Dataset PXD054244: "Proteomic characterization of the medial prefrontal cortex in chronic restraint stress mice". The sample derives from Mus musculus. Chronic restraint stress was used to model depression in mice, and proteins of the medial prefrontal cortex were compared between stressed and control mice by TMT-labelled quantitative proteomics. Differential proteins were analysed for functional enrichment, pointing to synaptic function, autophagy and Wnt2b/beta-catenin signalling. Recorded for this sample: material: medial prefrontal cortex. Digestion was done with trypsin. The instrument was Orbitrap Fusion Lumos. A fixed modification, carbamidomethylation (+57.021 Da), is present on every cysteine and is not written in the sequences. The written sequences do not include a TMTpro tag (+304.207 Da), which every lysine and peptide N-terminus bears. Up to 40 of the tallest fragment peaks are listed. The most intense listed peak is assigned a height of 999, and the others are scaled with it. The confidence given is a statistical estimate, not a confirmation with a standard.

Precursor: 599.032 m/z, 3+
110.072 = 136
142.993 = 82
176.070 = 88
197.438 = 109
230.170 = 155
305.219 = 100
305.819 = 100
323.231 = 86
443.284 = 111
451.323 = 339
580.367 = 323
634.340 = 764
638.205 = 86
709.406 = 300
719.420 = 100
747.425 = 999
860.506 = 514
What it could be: {"VDDLLIIEEK": "firm"}
Modified residues: only the fixed ones; Monoisotopic mass: 1794.0636 Da; Share of listed intensity explained: 76%; Bond coverage: 6 of 9; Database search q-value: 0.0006; Precursor neutral mass: 1794.074 Da; Stretches of unproven order: V1-D3
Identified fragments:
- 305.219: intact tag
- 451.323: y1
- 580.367: y2
- 634.340: b3
- 709.406: y3
- 747.425: b4
- 860.506: b5